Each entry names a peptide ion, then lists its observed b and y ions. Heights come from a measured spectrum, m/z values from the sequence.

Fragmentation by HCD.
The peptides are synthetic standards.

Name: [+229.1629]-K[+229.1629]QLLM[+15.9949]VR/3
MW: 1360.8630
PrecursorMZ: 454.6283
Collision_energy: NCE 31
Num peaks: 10
175.119 82 y1
274.187 10 y2
294.218 39 b1^2+
358.247 39 b2^2+
414.789 69 b3^2+
471.331 100 b4^2+
534.307 6 y4
544.849 89 b5^2+
594.383 32 b6^2+
775.449 7 y6

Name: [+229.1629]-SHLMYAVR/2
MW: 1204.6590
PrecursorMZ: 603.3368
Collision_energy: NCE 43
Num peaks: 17
175.119 96 y1
274.187 10 y2
317.202 33 b1
320.168 3 y5^2+
345.224 11 y3
349.696 25 b4^2+
431.228 13 b5^2+
454.261 100 b2
466.747 5 b6^2+
508.288 11 y4
567.345 67 b3
639.328 22 y5
698.386 47 b4
752.412 21 y6
861.449 18 b5
889.471 11 y7
932.486 13 b6

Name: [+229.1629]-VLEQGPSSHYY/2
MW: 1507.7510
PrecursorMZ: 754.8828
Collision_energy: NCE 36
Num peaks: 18
182.081 2 y1
329.239 33 b1
345.145 7 y2
442.323 32 b2
482.203 12 y3
569.235 2 y4
571.365 64 b3
582.814 7 b9^2+
664.346 2 b10^2+
699.424 69 b4
753.320 3 y6
756.445 100 b5
810.342 5 y7
853.498 5 b6
940.530 43 b7
1027.562 59 b8
1164.621 3 b9
1180.527 2 y10